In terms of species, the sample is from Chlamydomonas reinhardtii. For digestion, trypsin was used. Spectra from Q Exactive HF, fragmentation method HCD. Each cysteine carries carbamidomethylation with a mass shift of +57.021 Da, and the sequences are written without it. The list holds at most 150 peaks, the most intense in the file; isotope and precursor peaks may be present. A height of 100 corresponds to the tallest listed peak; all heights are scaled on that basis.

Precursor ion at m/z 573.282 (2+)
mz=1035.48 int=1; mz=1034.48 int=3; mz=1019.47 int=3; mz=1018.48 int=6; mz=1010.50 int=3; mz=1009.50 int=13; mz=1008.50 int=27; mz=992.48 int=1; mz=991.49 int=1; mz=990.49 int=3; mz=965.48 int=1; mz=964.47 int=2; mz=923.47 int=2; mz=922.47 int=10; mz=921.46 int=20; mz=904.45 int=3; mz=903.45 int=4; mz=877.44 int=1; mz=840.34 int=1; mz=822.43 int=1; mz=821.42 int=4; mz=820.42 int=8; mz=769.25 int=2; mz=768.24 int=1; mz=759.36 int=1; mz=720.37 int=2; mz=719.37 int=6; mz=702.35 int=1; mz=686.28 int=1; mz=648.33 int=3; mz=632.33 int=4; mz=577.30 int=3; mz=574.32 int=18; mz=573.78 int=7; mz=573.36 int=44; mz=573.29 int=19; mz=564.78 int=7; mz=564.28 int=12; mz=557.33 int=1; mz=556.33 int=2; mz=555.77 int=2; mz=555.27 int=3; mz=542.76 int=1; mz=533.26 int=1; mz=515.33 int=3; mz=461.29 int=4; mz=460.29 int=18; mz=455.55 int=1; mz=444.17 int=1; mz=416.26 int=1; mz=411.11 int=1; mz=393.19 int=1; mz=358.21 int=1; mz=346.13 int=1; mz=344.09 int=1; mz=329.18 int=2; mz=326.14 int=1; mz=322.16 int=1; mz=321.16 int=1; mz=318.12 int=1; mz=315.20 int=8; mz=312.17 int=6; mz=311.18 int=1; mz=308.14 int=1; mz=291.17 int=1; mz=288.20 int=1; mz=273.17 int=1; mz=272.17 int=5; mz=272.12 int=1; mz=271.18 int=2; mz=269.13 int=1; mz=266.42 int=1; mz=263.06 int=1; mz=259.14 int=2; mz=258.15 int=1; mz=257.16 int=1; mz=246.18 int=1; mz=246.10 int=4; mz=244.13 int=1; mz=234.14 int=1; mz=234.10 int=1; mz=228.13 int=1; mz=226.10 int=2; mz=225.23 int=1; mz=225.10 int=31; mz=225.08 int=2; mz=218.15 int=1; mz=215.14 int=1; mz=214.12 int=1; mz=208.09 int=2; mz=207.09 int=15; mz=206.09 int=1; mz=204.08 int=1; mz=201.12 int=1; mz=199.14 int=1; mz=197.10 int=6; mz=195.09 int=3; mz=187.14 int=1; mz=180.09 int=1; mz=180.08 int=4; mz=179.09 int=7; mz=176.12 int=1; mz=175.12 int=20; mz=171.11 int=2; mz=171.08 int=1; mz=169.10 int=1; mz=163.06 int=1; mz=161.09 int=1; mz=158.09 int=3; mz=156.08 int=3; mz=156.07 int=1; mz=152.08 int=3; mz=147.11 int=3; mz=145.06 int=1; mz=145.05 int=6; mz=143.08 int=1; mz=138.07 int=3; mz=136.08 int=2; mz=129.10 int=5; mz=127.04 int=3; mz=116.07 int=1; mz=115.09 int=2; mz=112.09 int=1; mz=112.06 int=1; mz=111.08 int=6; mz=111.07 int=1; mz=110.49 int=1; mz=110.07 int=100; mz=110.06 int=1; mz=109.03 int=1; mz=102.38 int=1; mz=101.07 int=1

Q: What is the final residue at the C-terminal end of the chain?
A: Arginine [R].

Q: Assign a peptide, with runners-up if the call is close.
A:
1. HSTTSGDATLR (99%)

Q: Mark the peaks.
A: 110.07 (H immonium) | 111.08 (H immonium M+1) | 112.09 (R-17 immonium) | 145.06 (int(SG)) | 158.09 (y1-17) | 175.12 (y1) | 176.12 (y1 M+1) | 187.14 (int(TL-28)) | 197.10 (a2) | 207.09 (b2-18) | 208.09 (b2-18 M+1) | 215.14 (int(TL)) | 225.10 (b2) | 226.10 (b2 M+1) | 271.18 (y2-17) | 288.20 (y2) | 308.14 (b3-18) | 326.14 (b3) | 460.29 (y4) | 461.29 (y4 M+1) | 564.28 (precursor-18^2) | 564.78 (precursor-18^2 M+1) | 686.28 (b7) | 702.35 (y7-17) | 719.37 (y7) | 720.37 (y7 M+1) | 820.42 (y8) | 821.42 (y8 M+1) | 822.43 (y8 M+2) | 840.34 (b9-18) | 903.45 (y9-18) | 904.45 (y9-18 M+1) | 921.46 (y9) | 922.47 (y9 M+1) | 923.47 (y9 M+2) | 990.49 (y10-18) | 991.49 (y10-18 M+1) | 1008.50 (y10) | 1009.50 (y10 M+1) | 1010.50 (y10 M+2)